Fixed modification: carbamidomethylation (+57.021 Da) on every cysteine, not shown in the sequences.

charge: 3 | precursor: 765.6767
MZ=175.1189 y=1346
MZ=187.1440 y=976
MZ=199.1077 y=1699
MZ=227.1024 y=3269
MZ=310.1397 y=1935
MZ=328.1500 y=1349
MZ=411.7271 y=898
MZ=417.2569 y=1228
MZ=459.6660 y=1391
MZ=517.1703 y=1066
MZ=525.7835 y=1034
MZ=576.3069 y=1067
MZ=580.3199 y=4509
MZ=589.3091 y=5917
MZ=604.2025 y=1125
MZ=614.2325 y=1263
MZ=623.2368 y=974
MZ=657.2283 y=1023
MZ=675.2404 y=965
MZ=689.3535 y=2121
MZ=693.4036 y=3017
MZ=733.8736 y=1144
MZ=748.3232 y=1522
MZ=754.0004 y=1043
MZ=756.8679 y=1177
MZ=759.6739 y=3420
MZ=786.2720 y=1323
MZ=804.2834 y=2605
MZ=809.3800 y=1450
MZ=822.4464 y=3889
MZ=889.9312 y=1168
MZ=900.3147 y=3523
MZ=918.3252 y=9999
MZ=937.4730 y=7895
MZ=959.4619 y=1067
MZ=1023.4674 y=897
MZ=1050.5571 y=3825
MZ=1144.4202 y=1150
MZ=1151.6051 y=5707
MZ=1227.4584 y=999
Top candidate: EM[Dioxidation]SHSAENPETLDEIYNRK (strong, 85%); alternatively something else (very weak, 15%)
Mods: dioxidation on M2
Chemical formula: C94H147N27O38S
Theoretical neutral mass: 2294.0121 Da
Bonds covered: 12 of 18
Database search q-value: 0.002
Species: Homo sapiens
Precursor neutral mass: 2294.008 Da
Order not shown by the fragments: E1-H4, P9-E10, N17-K19
Identified fragments: 199.11 -> int. PE-CO, 227.10 -> int. PE, 310.14 -> int. PET-H2O, 328.15 -> int. PET, 411.73 -> y6++, 417.26 -> y3, 459.67 -> b8++, 517.17 -> b4, 525.78 -> y8++, 576.31 -> y9++, 580.32 -> y4, 604.20 -> b5, 614.23 -> b11-H2O++, 623.24 -> b11++, 657.23 -> b6-H2O, 675.24 -> b6, 689.35 -> y11++, 693.40 -> y5, 759.67 -> parent-H2O+++, 786.27 -> b7-H2O, 804.28 -> b7, 822.45 -> y6, 889.93 -> y15++, 900.31 -> b8-H2O, 918.33 -> b8, 937.47 -> y7, 1050.56 -> y8, 1144.42 -> b10, 1151.61 -> y9, 1227.46 -> b11-H2O

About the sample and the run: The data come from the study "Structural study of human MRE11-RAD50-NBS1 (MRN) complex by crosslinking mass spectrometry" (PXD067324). Sample from Homo sapiens. Crosslinking mass spectrometry of purified recombinant human MRE11-RAD50-NBS1 (MRN) complex bound to DNA in the presence of ATM, to support cryo-EM structural models of DNA end sensing. One crosslinked gel sample was injected twice with two stepped collision energy settings. Sample details: material: purified recombinant MRN complex with ATM and DNA; strain: Expi293F (expression host); treatment: BS3 crosslinking with 80 bp dsDNA, ATP and ATM; extract: in-gel trypsin digest. Cleavage enzyme: trypsin. Spectra from Orbitrap Exploris 480. Peaks come from MaxQuant's processed lists, in which most multiply charged fragments are given as 1+.